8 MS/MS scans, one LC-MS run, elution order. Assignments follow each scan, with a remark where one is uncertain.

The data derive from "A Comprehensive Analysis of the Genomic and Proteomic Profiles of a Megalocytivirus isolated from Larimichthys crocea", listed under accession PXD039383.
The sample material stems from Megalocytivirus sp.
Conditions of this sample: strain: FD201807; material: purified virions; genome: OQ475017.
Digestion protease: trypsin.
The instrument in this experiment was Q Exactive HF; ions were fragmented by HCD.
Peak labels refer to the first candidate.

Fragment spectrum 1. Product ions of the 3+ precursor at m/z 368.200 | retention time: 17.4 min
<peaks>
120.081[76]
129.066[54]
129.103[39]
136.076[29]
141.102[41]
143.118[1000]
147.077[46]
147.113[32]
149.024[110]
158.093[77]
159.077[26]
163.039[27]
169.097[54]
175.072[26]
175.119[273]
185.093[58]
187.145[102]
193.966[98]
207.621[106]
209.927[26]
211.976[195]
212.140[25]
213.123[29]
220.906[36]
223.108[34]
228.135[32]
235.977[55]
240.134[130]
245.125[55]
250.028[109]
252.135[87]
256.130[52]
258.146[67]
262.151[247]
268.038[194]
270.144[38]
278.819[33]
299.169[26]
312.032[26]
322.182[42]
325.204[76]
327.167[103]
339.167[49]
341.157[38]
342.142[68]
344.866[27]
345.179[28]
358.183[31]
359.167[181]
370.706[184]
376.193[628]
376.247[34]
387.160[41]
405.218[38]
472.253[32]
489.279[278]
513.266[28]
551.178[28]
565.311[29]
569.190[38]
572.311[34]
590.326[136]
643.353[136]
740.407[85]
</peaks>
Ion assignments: y1 +R at 175.119, y2 +S at 262.151, y3 +N at 376.193, y4 +L at 489.279, y5 +T at 590.326, b2 +(cam)-LS at 258.146, b3 +S at 345.179, b5 +PA at 513.266, y1-NH3 at 158.093, y2-NH3 at 245.125, y3-H2O at 358.183, y3-NH3 at 359.167, y4-NH3 at 472.253, y5-H2O at 572.311, y6-H2O at 643.353, y6-H2O++ at 322.182, y7-H2O at 740.407, y7-H2O++ at 370.706, b2-H2O at 240.134, b3-H2O at 327.167, a1 at 143.118, int PA-CO at 141.102, int SS-CO at 147.077, int PA at 169.097, int SS at 175.072, int SP at 185.093, int LN at 228.135, int PAT-H2O at 252.135, int SPA at 256.130, int PAT at 270.144
Proposed peptides:
1) (cam)-LSSPATLNSR [likely, 75%]

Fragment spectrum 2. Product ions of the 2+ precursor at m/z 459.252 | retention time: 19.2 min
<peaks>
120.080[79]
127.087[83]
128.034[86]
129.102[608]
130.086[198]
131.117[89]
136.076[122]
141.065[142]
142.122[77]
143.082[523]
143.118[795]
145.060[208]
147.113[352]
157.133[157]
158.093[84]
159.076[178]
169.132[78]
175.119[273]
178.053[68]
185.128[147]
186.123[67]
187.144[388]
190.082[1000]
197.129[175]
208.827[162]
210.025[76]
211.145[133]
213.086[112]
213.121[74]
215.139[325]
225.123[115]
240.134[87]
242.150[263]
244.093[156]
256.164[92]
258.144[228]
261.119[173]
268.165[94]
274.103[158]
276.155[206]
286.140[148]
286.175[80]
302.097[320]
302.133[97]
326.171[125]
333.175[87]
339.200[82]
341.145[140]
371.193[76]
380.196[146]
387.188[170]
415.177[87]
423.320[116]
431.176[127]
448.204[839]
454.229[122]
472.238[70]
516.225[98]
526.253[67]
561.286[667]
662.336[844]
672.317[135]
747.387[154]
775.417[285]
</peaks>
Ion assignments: y1 +K at 147.113, y2 +E at 276.155, y3 +D(cam) at 448.204, y4 +I at 561.286, y5 +T at 662.336, y6 +L at 775.417, b2 +AA at 143.082, b3 +L at 256.164, y1-H2O at 129.102, y1-NH3 at 130.086, y2-H2O at 258.144, y3-NH3 at 431.176, b4-H2O at 339.200, int ALT-H2O at 268.165, int ALT at 286.175, int TID(cam) at 387.188
Proposed peptides:
1) AALTID(cam)EK [likely, 75%]

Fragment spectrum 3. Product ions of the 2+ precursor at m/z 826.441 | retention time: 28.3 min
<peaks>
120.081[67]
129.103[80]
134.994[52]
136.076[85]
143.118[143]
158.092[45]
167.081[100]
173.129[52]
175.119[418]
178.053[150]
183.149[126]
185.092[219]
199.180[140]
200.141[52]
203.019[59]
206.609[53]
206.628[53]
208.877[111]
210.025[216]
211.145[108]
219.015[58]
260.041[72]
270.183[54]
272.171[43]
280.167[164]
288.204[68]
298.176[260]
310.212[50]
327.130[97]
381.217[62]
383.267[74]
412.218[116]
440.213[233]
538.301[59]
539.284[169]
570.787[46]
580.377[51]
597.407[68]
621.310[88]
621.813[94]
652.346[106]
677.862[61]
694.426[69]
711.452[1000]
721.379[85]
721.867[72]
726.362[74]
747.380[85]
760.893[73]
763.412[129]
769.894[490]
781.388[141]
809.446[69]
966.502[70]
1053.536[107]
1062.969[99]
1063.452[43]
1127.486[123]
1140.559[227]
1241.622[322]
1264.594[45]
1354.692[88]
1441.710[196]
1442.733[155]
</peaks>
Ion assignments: y1 +R at 175.119, y2 +I at 288.204, y4 +SY at 538.301, y5 +N at 652.346, y6 +E at 781.388, y7 +K(cam) at 966.502, y8 +S at 1053.536, y9 +S at 1140.559, y9++ at 570.787, y10 +T at 1241.622, y10++ at 621.310, y11 +I at 1354.692, y11++ at 677.862, y12 +S at 1441.710, y12++ at 721.379, y13++ +P at 769.894, b2 +IP at 211.145, b3 +S at 298.176, y1-NH3 at 158.092, y13-H2O++ at 760.893, b3-H2O at 280.167, a2 at 183.149, a3 at 270.183, int PS-H2O at 167.081, int PS at 185.092, imm(Y) at 136.076, y10++ isotope at 621.813
Proposed peptides:
1) IPSITSSK(cam)ENSYIR [likely, 70%]
2) IPSITSSKE(cam)NSYIR [long shot, 5%]
These differ only in where the modification sits.

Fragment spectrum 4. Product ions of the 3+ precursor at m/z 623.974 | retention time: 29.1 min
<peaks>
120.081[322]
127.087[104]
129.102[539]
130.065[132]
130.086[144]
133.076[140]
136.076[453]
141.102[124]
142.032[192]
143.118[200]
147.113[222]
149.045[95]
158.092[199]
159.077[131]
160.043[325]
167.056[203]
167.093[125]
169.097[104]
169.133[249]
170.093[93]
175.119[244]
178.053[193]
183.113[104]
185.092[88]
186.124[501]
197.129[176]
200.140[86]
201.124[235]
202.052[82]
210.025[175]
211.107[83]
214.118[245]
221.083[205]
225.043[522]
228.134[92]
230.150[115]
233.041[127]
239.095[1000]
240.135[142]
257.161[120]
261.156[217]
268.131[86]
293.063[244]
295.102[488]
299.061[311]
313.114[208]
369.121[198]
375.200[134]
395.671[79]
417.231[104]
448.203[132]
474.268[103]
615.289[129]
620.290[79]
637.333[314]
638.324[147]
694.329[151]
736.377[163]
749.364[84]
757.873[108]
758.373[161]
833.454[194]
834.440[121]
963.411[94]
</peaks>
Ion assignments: y1 +K at 147.113, y2 +N at 261.156, y3 +N at 375.200, y4 +V at 474.268, y5 +Y at 637.333, y7 +PV at 833.454, y7++ at 417.231, b2 +NV at 214.118, y1-H2O at 129.102, y1-NH3 at 130.086, a2 at 186.124, imm(Y) at 136.076
Proposed peptides:
1) NVQSN(deam)YTAASPVYVNNK [toss-up, 55%]
2) NVQSNYTAASPVYVNNK via the M+1 peak [long shot, 20%]
3) NVQ(deam)SNYTAASPVYVNNK [long shot, 10%]
The extra dalton could be deamidation or an isotope peak.

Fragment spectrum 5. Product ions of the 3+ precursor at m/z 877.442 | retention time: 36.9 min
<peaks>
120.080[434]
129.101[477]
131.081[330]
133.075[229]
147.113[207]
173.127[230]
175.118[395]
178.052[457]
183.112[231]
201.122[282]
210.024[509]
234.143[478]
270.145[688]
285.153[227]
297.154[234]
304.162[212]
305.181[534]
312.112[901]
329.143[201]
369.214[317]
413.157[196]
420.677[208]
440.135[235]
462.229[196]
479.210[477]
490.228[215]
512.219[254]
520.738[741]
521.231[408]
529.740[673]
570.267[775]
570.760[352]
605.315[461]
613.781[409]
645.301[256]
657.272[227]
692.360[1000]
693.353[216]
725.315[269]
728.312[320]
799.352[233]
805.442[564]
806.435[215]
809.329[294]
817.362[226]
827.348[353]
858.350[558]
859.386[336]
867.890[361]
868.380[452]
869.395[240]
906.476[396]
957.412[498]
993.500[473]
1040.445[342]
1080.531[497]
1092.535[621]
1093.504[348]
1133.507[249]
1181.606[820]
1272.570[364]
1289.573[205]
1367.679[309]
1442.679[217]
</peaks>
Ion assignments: y1 +K at 147.113, y2 +S at 234.143, y3 +A at 305.181, y6 +SNV at 605.315, y7 +S at 692.360, y8 +I at 805.442, y9 +T at 906.476, y12 +TSS at 1181.606, y14 +SV at 1367.679, y1-H2O at 129.101
Proposed peptides:
1) RM(ox)SGDLSSNVTVSVTSSTISSNVASK [very likely, 90%]
PTMs: oxidation on M2; Cleavage: one end was not made by the enzyme

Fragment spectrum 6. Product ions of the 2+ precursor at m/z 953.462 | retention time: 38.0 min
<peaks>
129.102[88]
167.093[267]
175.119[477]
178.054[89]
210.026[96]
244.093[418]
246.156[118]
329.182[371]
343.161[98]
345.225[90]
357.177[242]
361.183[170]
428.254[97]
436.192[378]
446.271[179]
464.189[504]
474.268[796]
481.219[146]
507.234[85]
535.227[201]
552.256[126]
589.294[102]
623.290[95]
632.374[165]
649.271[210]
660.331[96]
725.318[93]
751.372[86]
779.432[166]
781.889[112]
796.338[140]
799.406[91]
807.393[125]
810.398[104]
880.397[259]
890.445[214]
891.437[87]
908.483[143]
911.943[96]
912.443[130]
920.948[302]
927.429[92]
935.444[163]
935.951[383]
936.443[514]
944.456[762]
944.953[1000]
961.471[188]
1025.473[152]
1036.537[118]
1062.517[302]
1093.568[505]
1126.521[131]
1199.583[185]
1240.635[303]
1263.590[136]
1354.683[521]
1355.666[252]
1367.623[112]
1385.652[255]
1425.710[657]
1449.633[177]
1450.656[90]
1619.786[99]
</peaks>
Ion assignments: y1 +R at 175.119, y2 +A at 246.156, y3 +V at 345.225, y4 +T at 446.271, y6 +SV at 632.374, y7 +F at 779.432, y8 +E at 908.483, y9 +Q at 1036.537, y10 +G at 1093.568, y11 +F at 1240.635, y12 +N at 1354.683, y13 +A at 1425.710, y14 +H(cam) at 1619.786, y14++ at 810.398, b4 at 481.219, b5 +A at 552.256, y4-H2O at 428.254, b4-NH3 at 464.189, b5-NH3 at 535.227, b6-NH3 at 649.271, b7-NH3 at 796.338, p-H2O++ at 944.456, p-NH3++ at 944.953
Proposed peptides:
1) QTGH(cam)ANFGQEFSVTVAR [long shot, 35%]
2) (cam)-QTGHANFGQEFSVTVAR [long shot, 15%]
These differ only in where the modification sits.

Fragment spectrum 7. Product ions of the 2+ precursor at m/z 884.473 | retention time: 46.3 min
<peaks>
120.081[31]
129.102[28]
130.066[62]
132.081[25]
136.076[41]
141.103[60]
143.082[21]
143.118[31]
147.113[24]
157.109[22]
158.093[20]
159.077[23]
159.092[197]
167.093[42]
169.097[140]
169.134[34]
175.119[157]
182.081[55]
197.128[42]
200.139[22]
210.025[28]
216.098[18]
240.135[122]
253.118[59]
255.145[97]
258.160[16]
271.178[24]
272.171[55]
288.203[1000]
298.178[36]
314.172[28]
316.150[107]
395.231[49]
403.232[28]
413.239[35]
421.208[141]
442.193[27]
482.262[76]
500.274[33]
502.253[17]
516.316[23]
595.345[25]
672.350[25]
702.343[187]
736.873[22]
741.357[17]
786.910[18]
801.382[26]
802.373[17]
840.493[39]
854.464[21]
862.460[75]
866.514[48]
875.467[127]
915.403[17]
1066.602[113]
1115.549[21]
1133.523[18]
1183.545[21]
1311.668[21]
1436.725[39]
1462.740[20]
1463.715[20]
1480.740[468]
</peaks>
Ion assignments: y1 +R at 175.119, y2 +L at 288.203, y3 +D at 403.232, y4 +L at 516.316, y9 at 1066.602, y13++ at 736.873, b2 +VP at 197.128, b7 at 702.343, b14 at 1480.740, y1-H2O at 157.109, y1-NH3 at 158.093, y2-NH3 at 271.178, b14-H2O at 1462.740, b14-NH3 at 1463.715, a2 at 169.134, p-H2O++ at 875.467, int PA-CO at 141.103, int PA at 169.097, int PVT at 298.178, int PVTP at 395.231
Proposed peptides:
1) VPVTPADNSLVHLDLR and a sodium ion in place of a proton (+21.982 Da), position not fixed by the fragments [very likely, 90%]

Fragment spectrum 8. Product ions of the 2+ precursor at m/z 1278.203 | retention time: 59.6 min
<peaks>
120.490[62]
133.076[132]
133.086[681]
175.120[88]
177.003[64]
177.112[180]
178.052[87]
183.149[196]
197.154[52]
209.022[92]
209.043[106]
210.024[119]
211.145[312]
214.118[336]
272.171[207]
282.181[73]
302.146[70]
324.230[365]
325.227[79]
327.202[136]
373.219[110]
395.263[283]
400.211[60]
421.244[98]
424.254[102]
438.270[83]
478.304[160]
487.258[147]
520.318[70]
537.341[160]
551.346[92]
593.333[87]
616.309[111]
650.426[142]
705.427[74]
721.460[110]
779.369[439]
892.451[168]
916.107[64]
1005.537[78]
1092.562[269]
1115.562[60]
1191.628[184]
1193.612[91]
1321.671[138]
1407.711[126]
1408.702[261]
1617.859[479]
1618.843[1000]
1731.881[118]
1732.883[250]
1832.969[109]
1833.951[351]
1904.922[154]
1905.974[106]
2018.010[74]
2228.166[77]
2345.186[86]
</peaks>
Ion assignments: y1 +R at 175.120, y2 +P at 272.171, y3 +T at 373.219, y4 +N at 487.258, y5 +E at 616.309, y6 +Y at 779.369, y7 +I at 892.451, y8 +L at 1005.537, y9 +S at 1092.562, y10 +V at 1191.628, y12 +SE at 1407.711, y14 +PL at 1617.859, y15 +N(deam) at 1732.883, y16 +T at 1833.951, y18 +LA at 2018.010, y20 +PL at 2228.166, b2 +VN at 214.118, b3 +L at 327.202, b4 +P at 424.254, b5 +L at 537.341, b6 +L at 650.426, b7 +A at 721.460, b5-NH3 at 520.318, int LP-CO at 183.149, int LP at 211.145, int LPL at 324.230, int PLLA at 395.263, int NLPL at 438.270, y12 isotope at 1408.702
Proposed peptides:
1) VNLPLLATN(deam)PLSEVSLIYENTPR via the M+1 peak [likely, 80%]
2) VNLPLLATNPLSEVSLIYENTPR via the M+2 peak [long shot, 10%]
The extra dalton could be deamidation or an isotope peak.